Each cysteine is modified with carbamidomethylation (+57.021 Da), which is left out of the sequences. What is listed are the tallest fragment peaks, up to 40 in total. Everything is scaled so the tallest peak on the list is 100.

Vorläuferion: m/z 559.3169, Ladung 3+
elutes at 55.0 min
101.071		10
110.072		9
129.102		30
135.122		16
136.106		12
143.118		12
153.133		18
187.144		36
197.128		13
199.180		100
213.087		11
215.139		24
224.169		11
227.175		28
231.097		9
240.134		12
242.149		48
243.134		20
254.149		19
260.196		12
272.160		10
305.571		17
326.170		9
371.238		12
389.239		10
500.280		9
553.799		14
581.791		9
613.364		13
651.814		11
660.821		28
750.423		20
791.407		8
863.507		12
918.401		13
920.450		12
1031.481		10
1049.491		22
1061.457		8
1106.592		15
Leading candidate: LLETIDQLHLEFAK[Label:13C(6)]
Confidence: 99%
Modified residues: a heavy SILAC label on K14; Molecular formula: C71[13C]6H124N18O23; Intensity explained: 42%; Cleavages seen: 9 of 13; Organism: Mus musculus; Observed mass: 1674.929 Da; Order taken from the database: E3-I5, D6-Q7
Fragment ions: 153.133 [y1], 224.169 [y2], 371.238 [y3], 500.280 [y4], 613.364 [y5], 750.423 [y6], 863.507 [y7], 1106.592 [y9], 553.799 [y9^2], 227.175 [b2], 135.122 [y1-H2O], 136.106 [y1-NH3], 199.180 [a2], 101.071 [imm. Q], 110.072 [imm. H]

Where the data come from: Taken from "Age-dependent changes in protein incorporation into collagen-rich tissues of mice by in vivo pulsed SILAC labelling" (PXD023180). Organism(s): Mus musculus. Sample conditions: treatment: pulsed SILAC heavy lysine diet. Enzymatic digestion was performed using trypsin. The technique used to fragment the peptides was HCD.